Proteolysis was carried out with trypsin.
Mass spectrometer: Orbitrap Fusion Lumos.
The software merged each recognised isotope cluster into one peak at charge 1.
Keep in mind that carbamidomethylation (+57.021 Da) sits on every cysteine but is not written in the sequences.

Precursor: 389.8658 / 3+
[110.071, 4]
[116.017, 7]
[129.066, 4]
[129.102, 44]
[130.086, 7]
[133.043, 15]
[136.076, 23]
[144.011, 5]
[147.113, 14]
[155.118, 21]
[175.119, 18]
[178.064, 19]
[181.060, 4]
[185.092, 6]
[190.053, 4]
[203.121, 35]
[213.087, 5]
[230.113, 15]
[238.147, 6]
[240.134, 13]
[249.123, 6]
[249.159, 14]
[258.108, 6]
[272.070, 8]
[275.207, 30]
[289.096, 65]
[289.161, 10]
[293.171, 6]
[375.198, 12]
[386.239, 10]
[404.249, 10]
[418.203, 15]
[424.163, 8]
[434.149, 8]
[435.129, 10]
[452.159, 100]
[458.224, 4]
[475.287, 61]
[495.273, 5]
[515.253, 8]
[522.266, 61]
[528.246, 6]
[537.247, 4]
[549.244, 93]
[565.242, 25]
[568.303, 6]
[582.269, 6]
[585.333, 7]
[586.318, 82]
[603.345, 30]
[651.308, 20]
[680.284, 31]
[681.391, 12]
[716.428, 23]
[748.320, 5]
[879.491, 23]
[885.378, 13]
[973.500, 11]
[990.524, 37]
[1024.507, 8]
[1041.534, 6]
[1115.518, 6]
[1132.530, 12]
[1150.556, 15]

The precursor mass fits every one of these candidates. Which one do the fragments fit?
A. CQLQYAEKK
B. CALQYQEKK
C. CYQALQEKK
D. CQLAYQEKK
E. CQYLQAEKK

Chosen: E (CQYLQAEKK).

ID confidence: 99%
Peak identities: 129.102 y1-H2O, 130.086 y1-NH3, 133.043 a1, 136.076 imm Y, 147.113 y1, 238.147 y4++, 272.070 b2-NH3, 275.207 y2, 289.096 b2, 293.171 y5-H2O++, 386.239 y3-H2O, 404.249 y3, 424.163 a3, 434.149 b3-H2O, 435.129 b3-NH3, 452.159 b3, 475.287 y4, 495.273 y8-H2O++, 537.247 a4, 565.242 b4, 585.333 y5-H2O, 586.318 y5-NH3, 603.345 y5, 716.428 y6, 879.491 y7, 990.524 y8-NH3